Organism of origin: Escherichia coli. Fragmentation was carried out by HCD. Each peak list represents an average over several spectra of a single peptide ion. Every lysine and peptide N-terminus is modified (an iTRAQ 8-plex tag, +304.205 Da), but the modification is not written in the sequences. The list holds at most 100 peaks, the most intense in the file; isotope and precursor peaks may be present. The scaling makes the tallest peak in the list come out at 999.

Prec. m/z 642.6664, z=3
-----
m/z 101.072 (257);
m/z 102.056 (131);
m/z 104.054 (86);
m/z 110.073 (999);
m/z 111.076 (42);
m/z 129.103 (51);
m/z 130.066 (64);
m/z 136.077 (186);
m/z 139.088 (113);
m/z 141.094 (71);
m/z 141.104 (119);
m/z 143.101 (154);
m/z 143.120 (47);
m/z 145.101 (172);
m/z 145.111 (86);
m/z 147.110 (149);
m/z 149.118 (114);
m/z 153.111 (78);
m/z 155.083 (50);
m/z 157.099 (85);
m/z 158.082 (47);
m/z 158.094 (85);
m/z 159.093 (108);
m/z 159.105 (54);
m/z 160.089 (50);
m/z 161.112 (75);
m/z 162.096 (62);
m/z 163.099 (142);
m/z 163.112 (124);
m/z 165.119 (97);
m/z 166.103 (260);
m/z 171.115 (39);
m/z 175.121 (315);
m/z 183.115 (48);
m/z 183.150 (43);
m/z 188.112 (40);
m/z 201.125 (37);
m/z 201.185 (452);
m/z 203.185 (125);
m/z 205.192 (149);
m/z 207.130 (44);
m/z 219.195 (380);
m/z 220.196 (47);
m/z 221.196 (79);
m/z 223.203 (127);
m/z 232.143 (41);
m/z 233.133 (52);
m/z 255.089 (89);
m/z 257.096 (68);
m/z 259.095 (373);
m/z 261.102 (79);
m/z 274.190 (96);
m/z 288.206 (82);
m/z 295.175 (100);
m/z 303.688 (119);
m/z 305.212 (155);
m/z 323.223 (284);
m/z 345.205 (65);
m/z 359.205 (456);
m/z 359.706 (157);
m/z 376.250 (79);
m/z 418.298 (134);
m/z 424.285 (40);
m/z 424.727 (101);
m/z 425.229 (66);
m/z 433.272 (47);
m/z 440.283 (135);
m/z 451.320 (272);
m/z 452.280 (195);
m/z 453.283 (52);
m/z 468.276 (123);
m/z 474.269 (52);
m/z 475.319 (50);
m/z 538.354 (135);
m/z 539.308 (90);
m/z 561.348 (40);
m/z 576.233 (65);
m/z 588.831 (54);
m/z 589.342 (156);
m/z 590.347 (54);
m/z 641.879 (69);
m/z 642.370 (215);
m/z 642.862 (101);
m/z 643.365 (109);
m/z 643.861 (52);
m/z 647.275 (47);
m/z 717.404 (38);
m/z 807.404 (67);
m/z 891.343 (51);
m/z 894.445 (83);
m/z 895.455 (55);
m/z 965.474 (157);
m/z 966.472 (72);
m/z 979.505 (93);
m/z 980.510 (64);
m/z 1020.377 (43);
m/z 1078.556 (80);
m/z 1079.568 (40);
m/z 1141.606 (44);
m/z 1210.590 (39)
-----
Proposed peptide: FHQMLASGFEAEVR (secure, 99%)
Mods: only the fixed ones
Elemental formula: C79[13C]7H132N23[15N]O24S
Matched intensity: 36%
Protein's organism: Escherichia coli
Stretches of unproven order: G8-E10, A11-E12
Peak annotations: 175.121 [y1], 274.190 [y2], 474.269 [y4], 807.404 [y7], 894.445 [y8], 965.474 [y9], 1078.556 [y10], 452.280 [b1], 589.342 [b2], 295.175 [b2 2+], 717.404 [b3], 359.205 [b3 2+], 424.727 [b4 2+], 158.094 [y1-NH3], 424.285 [a1], 561.348 [a2], 101.072 [immonium Q], 102.056 [immonium E], 104.054 [immonium M], 110.073 [immonium H], 305.212 [cleaved tag], 111.076 [immonium H isotope], 359.706 [b3 2+ isotope], 425.229 [b4 2+ isotope], 453.283 [b1 isotope], 590.347 [b2 isotope], 895.455 [y8 isotope], 966.472 [y9 isotope], 1079.568 [y10 isotope]